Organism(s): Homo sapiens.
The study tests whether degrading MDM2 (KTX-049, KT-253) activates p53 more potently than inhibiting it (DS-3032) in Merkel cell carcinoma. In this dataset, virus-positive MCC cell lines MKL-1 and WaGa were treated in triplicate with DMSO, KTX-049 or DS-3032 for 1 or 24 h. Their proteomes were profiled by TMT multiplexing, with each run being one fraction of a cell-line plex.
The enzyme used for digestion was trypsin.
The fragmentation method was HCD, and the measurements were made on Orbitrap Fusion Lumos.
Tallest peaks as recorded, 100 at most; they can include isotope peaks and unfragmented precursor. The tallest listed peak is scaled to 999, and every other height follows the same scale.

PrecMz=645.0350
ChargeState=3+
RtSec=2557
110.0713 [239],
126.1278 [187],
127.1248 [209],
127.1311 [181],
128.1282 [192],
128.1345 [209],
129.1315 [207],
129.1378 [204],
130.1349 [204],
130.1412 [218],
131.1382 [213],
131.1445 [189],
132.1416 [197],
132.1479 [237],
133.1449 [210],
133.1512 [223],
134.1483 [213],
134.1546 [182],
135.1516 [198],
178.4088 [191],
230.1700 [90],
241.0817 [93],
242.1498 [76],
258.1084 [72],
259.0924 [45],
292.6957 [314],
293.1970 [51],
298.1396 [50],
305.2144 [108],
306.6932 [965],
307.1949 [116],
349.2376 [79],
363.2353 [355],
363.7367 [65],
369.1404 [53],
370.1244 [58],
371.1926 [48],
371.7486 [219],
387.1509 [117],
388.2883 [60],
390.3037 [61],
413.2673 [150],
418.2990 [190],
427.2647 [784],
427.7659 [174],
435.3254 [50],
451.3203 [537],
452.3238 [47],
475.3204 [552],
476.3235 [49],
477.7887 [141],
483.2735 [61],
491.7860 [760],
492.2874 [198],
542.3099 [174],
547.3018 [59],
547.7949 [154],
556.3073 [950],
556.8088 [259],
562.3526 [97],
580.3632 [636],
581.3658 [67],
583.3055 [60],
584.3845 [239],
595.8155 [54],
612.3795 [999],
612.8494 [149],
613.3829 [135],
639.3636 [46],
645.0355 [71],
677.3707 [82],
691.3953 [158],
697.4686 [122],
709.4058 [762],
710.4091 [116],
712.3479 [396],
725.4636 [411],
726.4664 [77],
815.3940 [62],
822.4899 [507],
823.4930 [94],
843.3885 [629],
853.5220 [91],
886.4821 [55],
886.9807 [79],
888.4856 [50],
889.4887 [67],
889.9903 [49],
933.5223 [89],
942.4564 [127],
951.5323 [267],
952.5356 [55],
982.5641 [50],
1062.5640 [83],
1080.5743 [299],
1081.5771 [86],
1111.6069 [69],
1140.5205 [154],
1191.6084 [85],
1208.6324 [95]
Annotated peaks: 451.32 y1, 580.36 y2, 709.41 y3, 822.49 y4, 951.53 y5, 1080.57 y6, 1208.63 y7, 418.30 b1, 475.32 b2, 612.38 b3, 306.69 b3++, 725.46 b4, 363.24 b4++, 853.52 b5, 427.26 b5++, 982.56 b6, 491.79 b6++, 1111.61 b7, 556.31 b7++, 612.85 b8++, 677.37 b9++, 562.35 y2-H2O, 691.40 y3-H2O, 933.52 y5-H2O, 1062.56 y6-H2O, 1191.61 y7-NH3, 595.82 y7-H2O++, 483.27 b6-NH3++, 547.30 b7-H2O++, 547.79 b7-NH3++, 390.30 a1, 584.38 a3, 697.47 a4, 645.04 p+++, 241.08 internal-EE-H2O, 242.15 internal-LQ, 258.11 internal-QE, 259.09 internal-EE, 369.14 internal-QEE-H2O, 371.19 internal-LQE, 387.15 internal-QEE, 110.07 imm(H), 305.21 tag ion, 126.13 reporter ion, 127.12 reporter ion, 127.13 reporter ion, 128.13 reporter ion, 128.13 reporter ion, 129.13 reporter ion, 129.14 reporter ion, 130.13 reporter ion, 130.14 reporter ion, 131.14 reporter ion, 131.14 reporter ion, 132.14 reporter ion, 132.15 reporter ion, 133.14 reporter ion, 133.15 reporter ion, 134.15 reporter ion, 134.15 reporter ion, 135.15 reporter ion, 307.19 b3++ 13C, 363.74 b4++ 13C, 427.77 b5++ 13C, 452.32 y1 13C, 476.32 b2 13C, 492.29 b6++ 13C, 556.81 b7++ 13C, 581.37 y2 13C, 613.38 b3 13C, 710.41 y3 13C, 726.47 b4 13C, 823.49 y4 13C, 952.54 y5 13C, 1081.58 y6 13C
Sequence: (+304.21)-IGHLQEELEEK(+304.21)
Chance of being right: 99%
Theoretical neutral mass: 1932.0813 Da
Bond coverage: 10 of 10
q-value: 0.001
Organism: Homo sapiens
Measured neutral mass: 1932.083 Da
Specificity: one end was not made by the enzyme